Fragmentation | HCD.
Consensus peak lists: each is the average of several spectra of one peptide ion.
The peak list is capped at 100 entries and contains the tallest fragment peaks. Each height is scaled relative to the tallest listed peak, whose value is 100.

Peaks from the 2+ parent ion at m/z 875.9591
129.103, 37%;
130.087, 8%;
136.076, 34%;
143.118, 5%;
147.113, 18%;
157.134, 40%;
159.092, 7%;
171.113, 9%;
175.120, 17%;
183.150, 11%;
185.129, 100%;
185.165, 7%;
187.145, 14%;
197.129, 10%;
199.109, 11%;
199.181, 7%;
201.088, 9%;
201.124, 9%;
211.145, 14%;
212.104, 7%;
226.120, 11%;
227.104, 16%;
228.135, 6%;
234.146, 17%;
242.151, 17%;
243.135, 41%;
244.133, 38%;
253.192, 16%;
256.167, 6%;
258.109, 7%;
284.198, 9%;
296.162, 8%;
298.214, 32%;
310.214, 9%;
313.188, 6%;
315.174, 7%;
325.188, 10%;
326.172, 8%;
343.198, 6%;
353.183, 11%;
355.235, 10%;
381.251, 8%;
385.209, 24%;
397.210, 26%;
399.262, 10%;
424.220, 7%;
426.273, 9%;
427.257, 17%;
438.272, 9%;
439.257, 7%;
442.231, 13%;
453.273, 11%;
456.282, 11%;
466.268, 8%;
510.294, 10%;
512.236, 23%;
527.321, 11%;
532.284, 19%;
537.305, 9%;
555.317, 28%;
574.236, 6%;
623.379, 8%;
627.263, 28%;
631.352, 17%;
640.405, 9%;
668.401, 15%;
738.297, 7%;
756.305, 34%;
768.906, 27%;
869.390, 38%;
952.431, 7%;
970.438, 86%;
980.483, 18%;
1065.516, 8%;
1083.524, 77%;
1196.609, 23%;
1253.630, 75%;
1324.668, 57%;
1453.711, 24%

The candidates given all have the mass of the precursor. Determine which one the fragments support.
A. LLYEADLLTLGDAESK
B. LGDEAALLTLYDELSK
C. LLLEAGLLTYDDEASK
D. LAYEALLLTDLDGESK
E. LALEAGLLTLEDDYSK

Option: E; peptide: LALEAGLLTLEDDYSK.

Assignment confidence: 99%
Assigned peaks: 129.103 is y(1)-H2O; 130.087 is y(1)-NH3; 136.076 is Y immonium; 143.118 is internal GL-CO; 147.113 is y(1); 157.134 is a(2); 171.113 is internal GL; 185.129 is b(2); 201.088 is internal EA; 234.146 is y(2); 242.151 is internal AGL; 243.135 is internal LE; 258.109 is internal EAG; 284.198 is internal GLL; 298.214 is b(3); 355.235 is internal AGLL; 385.209 is internal ALEA; 397.210 is y(3); 399.262 is a(4); 427.257 is b(4); 512.236 is y(4); 527.321 is a(6); 537.305 is b(6)-H2O; 555.317 is b(6); 627.263 is y(5); 640.405 is a(7); 668.401 is b(7); 738.297 is y(6)-H2O; 756.305 is y(6); 869.390 is y(7); 952.431 is y(8)-H2O; 970.438 is y(8); 1065.516 is y(9)-H2O; 1083.524 is y(9); 1196.609 is y(10); 1253.630 is y(11); 1324.668 is y(12); 1453.711 is y(13)